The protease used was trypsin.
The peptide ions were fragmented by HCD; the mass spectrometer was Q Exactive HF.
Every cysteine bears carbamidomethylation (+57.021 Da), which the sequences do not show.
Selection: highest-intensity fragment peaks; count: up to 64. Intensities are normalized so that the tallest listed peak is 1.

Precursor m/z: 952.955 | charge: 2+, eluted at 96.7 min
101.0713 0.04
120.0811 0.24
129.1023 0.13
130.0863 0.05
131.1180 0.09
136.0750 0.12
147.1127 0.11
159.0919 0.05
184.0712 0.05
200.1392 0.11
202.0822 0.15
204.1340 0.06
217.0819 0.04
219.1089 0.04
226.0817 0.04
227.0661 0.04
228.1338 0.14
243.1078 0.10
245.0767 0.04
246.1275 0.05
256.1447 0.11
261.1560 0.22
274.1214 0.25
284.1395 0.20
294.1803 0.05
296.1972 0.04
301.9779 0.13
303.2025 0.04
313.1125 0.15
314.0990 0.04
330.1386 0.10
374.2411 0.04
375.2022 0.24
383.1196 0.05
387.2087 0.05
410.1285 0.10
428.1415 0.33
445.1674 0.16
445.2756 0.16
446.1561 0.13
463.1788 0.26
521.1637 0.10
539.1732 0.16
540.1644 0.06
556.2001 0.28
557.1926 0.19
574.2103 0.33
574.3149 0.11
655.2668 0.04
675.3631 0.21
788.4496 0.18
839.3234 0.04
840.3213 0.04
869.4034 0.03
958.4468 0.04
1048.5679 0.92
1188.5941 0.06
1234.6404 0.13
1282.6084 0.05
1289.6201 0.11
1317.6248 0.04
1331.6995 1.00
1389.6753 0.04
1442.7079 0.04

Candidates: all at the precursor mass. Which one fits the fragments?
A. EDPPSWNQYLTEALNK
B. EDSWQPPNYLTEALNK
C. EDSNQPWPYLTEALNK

EDSNQPWPYLTEALNK, candidate C.

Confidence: very strong
Fragment ions: 101.0713 is Imm-Q, 129.1023 is y1-18, 130.0863 is y1-17, 136.0750 is Imm-Y, 147.1127 is y1, 159.0919 is Imm-W, 184.0712 is int. SN-18, 200.1392 is int. LN-28, 202.0822 is int. SN, 217.0819 is a2, 227.0661 is b2-18, 228.1338 is int. LN, 243.1078 is int. NQ, 245.0767 is b2, 256.1447 is int. PW-28, 261.1560 is y2, 284.1395 is int. PW, 314.0990 is b3-18, 330.1386 is int. SNQ, 374.2411 is y3, 428.1415 is b4-18, 445.1674 is int. DSNQ, 445.2756 is y4, 446.1561 is b4, 556.2001 is b5-18, 574.2103 is b5, 574.3149 is y5, 675.3631 is y6, 788.4496 is y7, 839.3234 is b7-18, 840.3213 is b7-17, 1048.5679 is y9, 1234.6404 is y10, 1331.6995 is y11